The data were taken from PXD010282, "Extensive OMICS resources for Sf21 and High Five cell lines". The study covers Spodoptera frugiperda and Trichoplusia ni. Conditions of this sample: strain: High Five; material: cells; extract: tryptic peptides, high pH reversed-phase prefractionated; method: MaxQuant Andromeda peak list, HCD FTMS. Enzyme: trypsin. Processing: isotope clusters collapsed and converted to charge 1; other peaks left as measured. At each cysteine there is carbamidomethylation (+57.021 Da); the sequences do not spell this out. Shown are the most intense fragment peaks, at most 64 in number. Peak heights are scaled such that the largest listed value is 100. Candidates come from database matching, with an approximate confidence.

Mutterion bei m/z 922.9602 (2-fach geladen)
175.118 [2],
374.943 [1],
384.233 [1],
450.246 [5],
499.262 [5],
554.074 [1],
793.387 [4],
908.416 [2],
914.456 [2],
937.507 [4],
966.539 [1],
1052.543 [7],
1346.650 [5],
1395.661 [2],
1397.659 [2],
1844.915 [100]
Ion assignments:
mz,ion
175.12,y1
384.23,b4
450.25,y3
499.26,b5
793.39,y6
908.42,y7
914.46,precursor-17(2+)
937.51,b9
1052.54,b10
1346.65,y11
1395.66,b13
1844.92,precursor
Putative IDs:
1. GGLRDPILDDVEDFQR (confidence 90%)
PTMs: none
Elemental formula: C79H125N23O28
Mass error: -0.3 ppm
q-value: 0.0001
Residues whose order the peaks leave open: G1-R4, P6-D9, V11-D13, F14-Q15